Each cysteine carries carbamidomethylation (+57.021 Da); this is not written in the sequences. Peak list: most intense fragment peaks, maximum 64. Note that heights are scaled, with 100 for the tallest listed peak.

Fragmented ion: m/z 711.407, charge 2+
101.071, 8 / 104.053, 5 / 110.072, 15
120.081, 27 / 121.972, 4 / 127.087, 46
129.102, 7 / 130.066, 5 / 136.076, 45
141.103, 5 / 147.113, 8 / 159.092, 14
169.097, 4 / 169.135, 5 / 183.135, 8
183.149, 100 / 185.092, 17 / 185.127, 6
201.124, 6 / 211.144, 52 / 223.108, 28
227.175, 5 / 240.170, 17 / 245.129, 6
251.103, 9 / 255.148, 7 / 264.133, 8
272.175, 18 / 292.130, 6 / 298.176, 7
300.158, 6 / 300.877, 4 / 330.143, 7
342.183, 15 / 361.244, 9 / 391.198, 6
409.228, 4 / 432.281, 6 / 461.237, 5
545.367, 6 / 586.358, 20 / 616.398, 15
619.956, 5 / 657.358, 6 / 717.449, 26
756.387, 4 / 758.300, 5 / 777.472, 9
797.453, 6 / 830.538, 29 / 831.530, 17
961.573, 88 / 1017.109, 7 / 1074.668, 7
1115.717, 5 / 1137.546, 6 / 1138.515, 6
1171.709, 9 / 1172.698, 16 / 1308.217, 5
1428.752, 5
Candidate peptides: {"YSPIMLTALATLK": 0.99}
Modifications: none | Chemical formula: C66H112N14O18S | Monoisotopic mass: 1420.8000 Da | Intensity explained: 41% | Backbone bonds with an ion: 10 of 12 | Protein match: KN motif and ankyrin repeat domain-containing protein 2 (KANK2, Q63ZY3) | Residues: 702-714 | Protein's organism: Homo sapiens | Neutral mass: 1420.799 Da
Ion assignments: Imm-M = 104.053; y1-18 = 129.102; Imm-Y = 136.076; y1 = 147.113; a2 = 223.108; b2 = 251.103; internal SPI = 298.176; b3-18 = 330.143; internal PIM = 342.183; y3 = 361.244; y4 = 432.281; b4 = 461.237; y5 = 545.367; y11(2+) = 586.358; y6 = 616.398; y7 = 717.449; y8 = 830.538; y9 = 961.573; y10 = 1074.668; y11 = 1171.709

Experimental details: Source organism: Homo sapiens. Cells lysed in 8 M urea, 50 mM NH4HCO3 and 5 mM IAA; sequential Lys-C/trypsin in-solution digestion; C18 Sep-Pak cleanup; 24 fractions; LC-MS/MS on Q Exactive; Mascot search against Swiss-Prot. Conditions of this sample: run type: fraction series; strain: Hep3B; material: cells; health: hepatocellular carcinoma; method: Q Exactive, data-dependent LC-MS/MS; fraction: fraction 22. The spectra were recorded with HCD fragmentation.